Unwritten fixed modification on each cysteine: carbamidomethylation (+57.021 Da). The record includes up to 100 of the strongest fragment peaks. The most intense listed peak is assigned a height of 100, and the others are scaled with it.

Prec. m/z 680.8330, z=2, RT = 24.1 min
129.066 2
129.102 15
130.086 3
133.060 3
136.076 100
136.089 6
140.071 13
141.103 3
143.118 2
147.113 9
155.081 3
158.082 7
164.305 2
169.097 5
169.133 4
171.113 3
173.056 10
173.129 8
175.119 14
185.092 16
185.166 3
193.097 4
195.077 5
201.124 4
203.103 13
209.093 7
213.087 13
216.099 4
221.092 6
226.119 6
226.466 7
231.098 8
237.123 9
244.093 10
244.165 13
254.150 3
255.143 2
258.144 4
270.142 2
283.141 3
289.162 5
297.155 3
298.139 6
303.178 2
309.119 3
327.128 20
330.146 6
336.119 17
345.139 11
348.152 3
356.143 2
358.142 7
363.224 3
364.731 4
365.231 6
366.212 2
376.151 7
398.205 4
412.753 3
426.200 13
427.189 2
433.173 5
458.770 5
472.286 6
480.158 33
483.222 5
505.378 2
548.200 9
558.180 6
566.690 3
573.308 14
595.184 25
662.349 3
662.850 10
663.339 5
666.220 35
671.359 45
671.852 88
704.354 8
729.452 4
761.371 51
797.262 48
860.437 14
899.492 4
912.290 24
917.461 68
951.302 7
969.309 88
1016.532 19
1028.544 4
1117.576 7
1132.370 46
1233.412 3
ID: DGATVGVGMGQVNR
Probability correct: 0.99
Modifications: none | Chemical formula: C54H93N19O20S | Theoretical neutral mass: 1359.6565 Da | Backbone bonds with an ion: 10 of 13 | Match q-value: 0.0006 | Neutral mass: 1359.651 Da
Fragment ions: 175.119 = y1, 289.162 = y2, 573.308 = y5, 704.354 = y6, 761.371 = y7, 860.437 = y8, 917.461 = y9, 1016.532 = y10, 1117.576 = y11, 173.056 = b2, 244.093 = b3, 345.139 = b4, 327.128 = b4-H2O, 426.200 = b5-H2O, 483.222 = b6-H2O, 216.099 = a3, 258.144 = int(TVG)

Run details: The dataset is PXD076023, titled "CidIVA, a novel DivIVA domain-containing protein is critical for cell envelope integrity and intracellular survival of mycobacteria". Conditions of this sample: organism: Mycobacterium smegmatis; material: cell lysate immunoprecipitate; treatment: anti-FLAG pull-down; time: 12 h growth. For digestion, trypsin was used. Note that the data were acquired on orbitrap with HCD fragmentation.